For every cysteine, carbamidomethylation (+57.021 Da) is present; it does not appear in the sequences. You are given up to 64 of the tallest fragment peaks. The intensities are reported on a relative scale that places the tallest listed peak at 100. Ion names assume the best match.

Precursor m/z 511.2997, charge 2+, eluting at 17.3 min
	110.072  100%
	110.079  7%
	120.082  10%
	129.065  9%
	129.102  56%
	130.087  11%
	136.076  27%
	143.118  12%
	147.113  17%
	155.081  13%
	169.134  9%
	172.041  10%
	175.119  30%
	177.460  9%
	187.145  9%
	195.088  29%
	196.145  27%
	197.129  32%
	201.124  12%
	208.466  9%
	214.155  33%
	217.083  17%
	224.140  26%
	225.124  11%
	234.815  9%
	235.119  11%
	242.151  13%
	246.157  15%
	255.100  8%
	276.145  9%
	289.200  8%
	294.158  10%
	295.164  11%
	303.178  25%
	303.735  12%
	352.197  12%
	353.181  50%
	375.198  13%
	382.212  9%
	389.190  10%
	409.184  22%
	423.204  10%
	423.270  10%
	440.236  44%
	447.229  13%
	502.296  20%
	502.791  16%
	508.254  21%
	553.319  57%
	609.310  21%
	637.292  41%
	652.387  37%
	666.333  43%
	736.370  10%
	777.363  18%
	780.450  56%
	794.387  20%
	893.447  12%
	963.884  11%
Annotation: y(1) = 175.119, y(2) = 303.178, y(3) = 440.236, y(4) = 553.319, y(5) = 652.387, y(6) = 780.450, b(2) = 242.151, y(3)-NH3 = 423.204, y(6)-NH3(2+) = 382.212, b(2)-H2O = 224.140, b(2)-NH3 = 225.124, b(3)-H2O = 352.197, b(3)-NH3 = 353.181, a(2) = 214.155, precursor-H2O(2+) = 502.296, precursor-NH3(2+) = 502.791, imm(H) = 110.072
Top candidate: QLQVLHQR
Probability: 99%
Modified residues: none; Molecular formula: C44H76N16O12; Monoisotopic mass: 1020.5829 Da; Share of listed intensity explained: 45%; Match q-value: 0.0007; From protein: Pericentrin (PCNT, O95613); Observed mass: 1020.585 Da; Residues whose order the peaks leave open: Q1-L2

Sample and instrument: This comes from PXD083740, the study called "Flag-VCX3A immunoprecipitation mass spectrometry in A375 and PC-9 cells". The origin of the sample is Homo sapiens. Sample conditions: material: nuclear extract; genotype: doxycycline-inducible 3xFlag-VCX3A; extract: anti-Flag immunoprecipitate. Proteolysis was carried out with trypsin. Setup: Q Exactive HF, HCD.